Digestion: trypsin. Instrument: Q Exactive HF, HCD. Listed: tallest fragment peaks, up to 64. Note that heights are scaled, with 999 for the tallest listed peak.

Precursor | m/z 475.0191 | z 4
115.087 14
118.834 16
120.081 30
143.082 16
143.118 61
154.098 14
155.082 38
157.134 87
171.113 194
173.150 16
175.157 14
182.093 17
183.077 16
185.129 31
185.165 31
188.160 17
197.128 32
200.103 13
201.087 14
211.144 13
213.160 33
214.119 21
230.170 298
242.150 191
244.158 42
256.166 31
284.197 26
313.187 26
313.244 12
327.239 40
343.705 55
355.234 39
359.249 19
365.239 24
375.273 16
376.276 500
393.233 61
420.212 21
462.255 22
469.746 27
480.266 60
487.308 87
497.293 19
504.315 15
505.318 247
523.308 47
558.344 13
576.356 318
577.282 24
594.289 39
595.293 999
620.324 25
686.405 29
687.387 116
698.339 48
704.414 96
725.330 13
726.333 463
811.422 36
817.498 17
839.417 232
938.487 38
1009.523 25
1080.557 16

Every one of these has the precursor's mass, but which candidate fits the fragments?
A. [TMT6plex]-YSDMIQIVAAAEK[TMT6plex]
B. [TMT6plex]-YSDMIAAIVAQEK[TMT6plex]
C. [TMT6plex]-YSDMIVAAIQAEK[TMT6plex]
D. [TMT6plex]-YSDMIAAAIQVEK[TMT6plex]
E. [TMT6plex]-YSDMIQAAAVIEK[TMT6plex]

[TMT6plex]-YSDMIVAAIQAEK[TMT6plex], listed as C.

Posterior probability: 99%
Assignments:
ion	m/z
b3	595.293
y1	376.276
b4	726.333
y3	576.356
tag ion	230.170
y2	505.318
b5	839.417
VA internal	171.113
IQ internal	242.150
y4-17	687.387
y4	704.414
AI-28 internal	157.134
y2-18	487.308
b1	393.233
VA-28 internal	143.118
b2	480.266
y4-18^2	343.705
a4	698.339
y2-18^2	244.158
IVAA internal	355.234
b6	938.487
a5	811.422
IV internal	213.160
AI internal	185.129
AAI internal	256.166
IV-28 internal	185.165
y4-18	686.405
AIQ internal	313.187
IVA internal	284.197
b7	1009.523
b3-18	577.282
a1	365.239
b2-18	462.255
y1-17	359.249
y5	817.498
AE-18 internal	183.077
b8	1080.557
AA internal	143.082
AE internal	201.087
AA-28 internal	115.087
y3-18	558.344
QA internal	200.103